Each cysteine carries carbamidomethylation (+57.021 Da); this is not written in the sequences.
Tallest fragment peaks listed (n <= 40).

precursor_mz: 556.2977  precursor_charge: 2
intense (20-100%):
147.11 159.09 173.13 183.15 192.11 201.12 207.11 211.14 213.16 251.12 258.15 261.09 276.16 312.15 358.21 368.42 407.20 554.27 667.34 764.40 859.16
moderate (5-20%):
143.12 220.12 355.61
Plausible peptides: {"LSFPLFMEK": "99%"}
Modified residues: none; Formula: C54H82N10O13S; Error: +2.2 ppm; Bonds covered: 7 of 8
Peaks accounted for: y_1 (147.11); a_2 (173.13); int. PL-CO (183.15); b_2 (201.12); int. PL (211.14); y_2-H2O (258.15); int. ME (261.09); y_2 (276.16); int. FPL (358.21); y_3 (407.20); y_4 (554.27); y_5 (667.34); y_6 (764.40)

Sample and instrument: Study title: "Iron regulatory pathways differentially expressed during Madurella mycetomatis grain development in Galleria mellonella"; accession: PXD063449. The sample material stems from Madurella mycetomatis. Sample details: strain: MM55; material: mycelia; treatment: iron limitation; time: 7 days; medium: iron-deplete yeast nitrogen base with glucose and glutamine, pH 6.5; extract: SDS lysate, FASP tryptic digest. Peptides were produced with trypsin as the protease. Instrument: Q Exactive, HCD.